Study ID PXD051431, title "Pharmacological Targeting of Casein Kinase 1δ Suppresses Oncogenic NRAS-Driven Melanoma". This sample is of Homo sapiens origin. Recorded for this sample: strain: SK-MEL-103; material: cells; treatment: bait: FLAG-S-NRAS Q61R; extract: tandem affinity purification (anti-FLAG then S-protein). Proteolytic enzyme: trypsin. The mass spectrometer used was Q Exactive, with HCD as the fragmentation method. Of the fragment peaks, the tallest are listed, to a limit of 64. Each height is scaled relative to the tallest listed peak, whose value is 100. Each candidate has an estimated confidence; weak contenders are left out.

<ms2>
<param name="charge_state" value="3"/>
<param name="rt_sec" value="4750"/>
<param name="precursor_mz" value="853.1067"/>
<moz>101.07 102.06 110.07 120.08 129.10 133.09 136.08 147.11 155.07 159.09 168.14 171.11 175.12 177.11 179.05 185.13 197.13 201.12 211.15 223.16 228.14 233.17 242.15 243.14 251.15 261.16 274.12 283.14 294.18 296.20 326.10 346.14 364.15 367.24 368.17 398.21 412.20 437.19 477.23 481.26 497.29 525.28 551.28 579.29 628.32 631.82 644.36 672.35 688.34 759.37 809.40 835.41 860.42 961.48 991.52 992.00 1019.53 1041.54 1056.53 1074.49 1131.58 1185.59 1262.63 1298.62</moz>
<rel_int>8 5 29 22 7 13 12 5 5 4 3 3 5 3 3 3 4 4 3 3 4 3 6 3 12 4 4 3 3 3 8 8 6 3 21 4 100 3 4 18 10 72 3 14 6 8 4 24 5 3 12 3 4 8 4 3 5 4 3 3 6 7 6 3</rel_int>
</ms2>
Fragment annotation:
101.07  imm. Q
102.06  imm. E
110.07  imm. H
120.08  imm. F
129.10  y1-H2O
147.11  y1
294.18  y2
346.14  b3-H2O
364.15  b3
477.23  b4
497.29  int FIVH
551.28  y4
688.34  y5
759.37  y6
860.42  y7
961.48  y8
991.52  y17^2
1056.53  b9
1131.58  y10
1185.59  b10
Putative IDs:
1. DTFIVHTIEEIQGLTTAHEQFK	0.99
Modified residues: none; Precursor error: +4.8 ppm; Bonds covered: 13 of 21; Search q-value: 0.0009; Cleavage: one end was not made by the enzyme; Residues the ladder does not order: D1-F3, H6-E9, I11-Q12, G13-L14, E19-Q20